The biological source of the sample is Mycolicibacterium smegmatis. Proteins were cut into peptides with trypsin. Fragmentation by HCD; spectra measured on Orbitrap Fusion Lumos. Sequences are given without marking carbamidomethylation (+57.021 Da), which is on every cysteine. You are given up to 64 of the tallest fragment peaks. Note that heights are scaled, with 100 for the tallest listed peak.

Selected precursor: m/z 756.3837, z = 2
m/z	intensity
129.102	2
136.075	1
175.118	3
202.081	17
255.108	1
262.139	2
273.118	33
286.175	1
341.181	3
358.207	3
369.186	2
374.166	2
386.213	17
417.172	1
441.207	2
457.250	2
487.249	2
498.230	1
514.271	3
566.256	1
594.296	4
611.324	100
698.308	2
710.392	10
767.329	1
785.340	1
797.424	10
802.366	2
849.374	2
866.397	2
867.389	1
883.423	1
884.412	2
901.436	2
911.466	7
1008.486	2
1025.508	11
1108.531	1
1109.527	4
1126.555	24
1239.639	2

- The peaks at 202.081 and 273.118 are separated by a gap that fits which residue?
  With a residue mass of 71.037, alanine (A) matches the gap of 71.037.

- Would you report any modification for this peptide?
  No, nothing to report.

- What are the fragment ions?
  175.118 [y(1)+] | 202.081 [b(2)+] | 255.108 [b(3)-H2O+] | 273.118 [b(3)+] | 286.175 [internal AIT] | 341.181 [internal SVPG] | 369.186 [y(3)-NH3+] | 386.213 [y(3)+] | 417.172 [internal TNNS] | 457.250 [y(4)+] | 487.249 [b(5)+] | 514.271 [y(5)+] | 594.296 [y(6)-NH3+] | 611.324 [y(6)+] | 698.308 [b(7)-NH3+] | 710.392 [y(7)+] | 785.340 [b(8)-NH3+] | 797.424 [y(8)+] | 802.366 [b(8)+] | 883.423 [b(9)-H2O+] | 884.412 [b(9)-NH3+] | 901.436 [b(9)+] | 911.466 [y(9)+] | 1008.486 [y(10)-NH3+] | 1025.508 [y(10)+] | 1108.531 [b(12)-H2O+] | 1109.527 [b(12)-NH3+] | 1239.639 [y(12)+]

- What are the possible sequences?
  SNAITNNSVPGAPNR
Assignment confidence: very high

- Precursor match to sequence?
  The deviation from the calculated m/z of 756.3817 is +2.7 ppm.

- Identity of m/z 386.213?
  The ion y(3)+ gives the peak at m/z 386.213; it corresponds to the last 3 residues (PNR), charge 1+.

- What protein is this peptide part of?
  DNA-directed RNA polymerase subunit beta (rpoB, P60281), residues 15 to 29.